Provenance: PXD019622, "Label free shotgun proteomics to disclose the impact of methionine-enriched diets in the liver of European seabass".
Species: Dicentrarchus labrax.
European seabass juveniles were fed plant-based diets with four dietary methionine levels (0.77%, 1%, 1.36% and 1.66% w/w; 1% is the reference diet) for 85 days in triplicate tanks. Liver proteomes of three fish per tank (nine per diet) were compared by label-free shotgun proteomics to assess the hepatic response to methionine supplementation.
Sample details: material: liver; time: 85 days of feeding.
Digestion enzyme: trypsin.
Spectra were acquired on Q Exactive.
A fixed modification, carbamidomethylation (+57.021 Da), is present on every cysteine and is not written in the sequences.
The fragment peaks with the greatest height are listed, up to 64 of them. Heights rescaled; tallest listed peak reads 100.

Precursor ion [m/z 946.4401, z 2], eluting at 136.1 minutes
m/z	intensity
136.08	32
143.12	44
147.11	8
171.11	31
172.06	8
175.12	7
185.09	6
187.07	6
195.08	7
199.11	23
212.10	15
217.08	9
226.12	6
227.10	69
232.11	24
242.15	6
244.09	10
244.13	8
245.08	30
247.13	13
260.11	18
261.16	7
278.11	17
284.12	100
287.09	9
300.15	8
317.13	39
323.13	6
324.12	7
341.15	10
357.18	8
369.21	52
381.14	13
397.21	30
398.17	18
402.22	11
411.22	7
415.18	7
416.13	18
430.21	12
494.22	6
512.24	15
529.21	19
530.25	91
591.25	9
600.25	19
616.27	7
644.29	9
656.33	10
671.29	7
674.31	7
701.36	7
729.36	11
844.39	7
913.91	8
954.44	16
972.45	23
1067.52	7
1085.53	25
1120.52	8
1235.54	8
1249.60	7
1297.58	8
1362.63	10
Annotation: 247.13 is y2 | 530.25 is y5 | 644.29 is y6 | 260.11 is b2 | 317.13 is b3 | 430.21 is b4 | 616.27 is b6 | 729.36 is b7 | 844.39 is b8 | 972.45 is b10 | 1085.53 is b11 | 1362.63 is b13 | 415.18 is y4-H2O | 512.24 is y5-H2O | 954.44 is b10-H2O | 1067.52 is b11-H2O | 232.11 is a2 | 402.22 is a4 | 701.36 is a7 | 242.15 is GAI internal | 244.09 is DGA internal | 284.12 is PEG internal | 300.15 is IGE internal | 323.13 is NPE-H2O internal | 341.15 is NPE internal | 357.18 is GIGE internal | 397.21 is PEGI internal | 398.17 is NPEG internal | 136.08 is imm Y
Shortlist:
  CVGIGEIDGAIYNPEGID [0.99]
Formula: C81H126N20O30S | Calculated monoisotopic mass: 1890.8669 Da | Backbone bonds with an ion: 11 of 17 | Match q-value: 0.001 | Neutral mass: 1890.866 Da